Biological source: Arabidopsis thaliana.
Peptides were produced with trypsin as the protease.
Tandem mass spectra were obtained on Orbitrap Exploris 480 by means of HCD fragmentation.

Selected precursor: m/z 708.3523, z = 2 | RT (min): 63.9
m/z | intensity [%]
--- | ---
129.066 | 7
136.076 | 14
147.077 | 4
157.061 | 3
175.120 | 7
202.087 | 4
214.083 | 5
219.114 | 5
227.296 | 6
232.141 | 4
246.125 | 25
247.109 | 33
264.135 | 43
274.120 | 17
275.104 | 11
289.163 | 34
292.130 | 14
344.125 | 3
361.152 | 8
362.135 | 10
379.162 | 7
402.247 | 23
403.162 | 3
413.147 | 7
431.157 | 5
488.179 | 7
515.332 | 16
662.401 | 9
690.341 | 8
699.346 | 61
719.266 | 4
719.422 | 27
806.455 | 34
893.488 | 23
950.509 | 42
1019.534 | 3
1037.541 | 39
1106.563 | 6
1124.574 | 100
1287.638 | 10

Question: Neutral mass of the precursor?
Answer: (m/z − 1.00728) × 2 = 1414.690 Da.

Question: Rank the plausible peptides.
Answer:
- QYSSGSSGFIIGGR - high

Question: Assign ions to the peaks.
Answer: 136.076 = immonium Y, 175.120 = y(1), 232.141 = y(2), 264.135 = a(2), 274.120 = b(2)-H2O, 275.104 = b(2)-NH3, 289.163 = y(3), 292.130 = b(2), 361.152 = b(3)-H2O, 362.135 = b(3)-NH3, 379.162 = b(3), 402.247 = y(4), 515.332 = y(5), 662.401 = y(6), 699.346 = p-H2O^2, 719.422 = y(7), 806.455 = y(8), 893.488 = y(9), 950.509 = y(10), 1019.534 = y(11)-H2O, 1037.541 = y(11), 1106.563 = y(12)-H2O, 1124.574 = y(12), 1287.638 = y(13)

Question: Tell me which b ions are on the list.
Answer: b2 and b3.